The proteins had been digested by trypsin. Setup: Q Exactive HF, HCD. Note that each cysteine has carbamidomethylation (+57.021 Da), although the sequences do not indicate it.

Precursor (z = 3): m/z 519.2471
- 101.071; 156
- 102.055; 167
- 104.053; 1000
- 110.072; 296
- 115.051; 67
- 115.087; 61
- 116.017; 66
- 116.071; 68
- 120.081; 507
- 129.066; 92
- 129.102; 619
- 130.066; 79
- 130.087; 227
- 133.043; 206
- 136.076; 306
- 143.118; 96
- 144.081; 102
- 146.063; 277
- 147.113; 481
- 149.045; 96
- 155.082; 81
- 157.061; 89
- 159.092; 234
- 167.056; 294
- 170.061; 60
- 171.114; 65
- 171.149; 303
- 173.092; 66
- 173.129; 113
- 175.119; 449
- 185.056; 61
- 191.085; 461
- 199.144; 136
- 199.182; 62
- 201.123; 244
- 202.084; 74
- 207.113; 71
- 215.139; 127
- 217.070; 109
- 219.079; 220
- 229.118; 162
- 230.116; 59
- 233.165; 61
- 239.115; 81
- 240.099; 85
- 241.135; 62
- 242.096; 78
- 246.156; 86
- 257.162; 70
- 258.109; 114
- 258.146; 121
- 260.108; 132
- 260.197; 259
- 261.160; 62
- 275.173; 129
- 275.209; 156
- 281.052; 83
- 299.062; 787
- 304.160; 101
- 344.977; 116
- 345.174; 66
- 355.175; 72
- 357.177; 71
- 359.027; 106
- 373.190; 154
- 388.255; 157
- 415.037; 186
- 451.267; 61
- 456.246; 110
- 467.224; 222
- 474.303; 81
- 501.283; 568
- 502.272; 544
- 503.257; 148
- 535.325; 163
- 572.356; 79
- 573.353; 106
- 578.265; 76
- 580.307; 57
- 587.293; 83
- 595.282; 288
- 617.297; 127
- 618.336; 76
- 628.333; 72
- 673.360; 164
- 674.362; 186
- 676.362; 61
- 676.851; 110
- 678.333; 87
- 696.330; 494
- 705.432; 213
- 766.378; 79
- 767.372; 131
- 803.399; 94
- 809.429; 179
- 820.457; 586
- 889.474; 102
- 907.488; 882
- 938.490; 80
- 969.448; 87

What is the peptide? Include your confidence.
VVEQMCITQYER
Chance of being right: 0.99

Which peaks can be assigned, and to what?
104.053  imm M
696.330  y5
175.119  y1
136.076  imm Y
171.149  a2
595.282  y4
467.224  y3
133.043  imm C(cam)
102.055  imm E
101.071  imm Q
199.144  b2
456.246  b4
304.160  y2
969.448  y7
357.177  int(VEQ)
Likely co-fragmented peptide: HTLVEADIGIQAER (3+, m/z 517.94): b2 239.115, b4 451.267, y4 503.257, b5 580.307, y6 673.360